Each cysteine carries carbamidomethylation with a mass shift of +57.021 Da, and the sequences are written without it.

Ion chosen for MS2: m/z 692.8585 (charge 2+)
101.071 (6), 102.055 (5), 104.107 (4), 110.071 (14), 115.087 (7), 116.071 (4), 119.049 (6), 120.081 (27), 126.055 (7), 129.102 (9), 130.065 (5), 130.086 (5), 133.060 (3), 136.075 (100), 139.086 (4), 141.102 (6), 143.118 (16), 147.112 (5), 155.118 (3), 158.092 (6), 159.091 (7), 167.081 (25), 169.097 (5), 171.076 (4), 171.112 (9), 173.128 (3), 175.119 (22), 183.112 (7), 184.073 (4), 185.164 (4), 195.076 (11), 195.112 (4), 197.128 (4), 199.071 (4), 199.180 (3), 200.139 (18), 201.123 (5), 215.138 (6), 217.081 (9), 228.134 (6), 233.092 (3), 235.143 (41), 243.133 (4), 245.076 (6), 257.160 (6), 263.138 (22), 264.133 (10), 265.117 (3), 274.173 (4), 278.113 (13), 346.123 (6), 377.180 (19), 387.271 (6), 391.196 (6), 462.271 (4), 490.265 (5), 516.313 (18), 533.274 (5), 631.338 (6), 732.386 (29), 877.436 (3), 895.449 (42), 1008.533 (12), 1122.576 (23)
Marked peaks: 175.119 = y1 +R | 387.271 = y3 +IV | 516.313 = y4 +E | 631.338 = y5 +D | 732.386 = y6 +T | 895.449 = y7 +Y | 1008.533 = y8 +L | 1122.576 = y9 +N | 263.138 = b2 +VY | 377.180 = b3 +N | 490.265 = b4 +L | 158.092 = y1-NH3 | 257.160 = y2-NH3 | 877.436 = y7-H2O | 235.143 = a2 | 462.271 = a4 | 199.071 = TD-H2O internal | 200.139 = NL-CO internal | 215.138 = EI-CO internal | 217.081 = TD internal | 228.134 = NL internal | 243.133 = EI internal | 245.076 = DE internal | 265.117 = YT internal | 278.113 = YN internal | 346.123 = TDE internal | 391.196 = YNL internal | 102.055 = imm(E) | 136.075 = imm(Y)
Proposed peptide: VYNLYTDEIVR [secure, 99%]
Molecular formula: C63H97N15O20
Monoisotopic mass: 1383.7034 Da
Cleavages seen: 8 of 10
Protein match: peptidylprolyl isomerase (bma-cyn-15, A0A0K0JR80)
Taxon: Brugia malayi
Residues whose order the peaks leave open: V1-Y2, I9-V10

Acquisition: The sample comes from Brugia malayi. Recorded for this sample: material: microfilariae; time: microfilariae; treatment: PNGase F deglycosylation in 18O water; extract: total tryptic peptides (no enrichment). The sample was digested using trypsin. Setup: Q Exactive, HCD.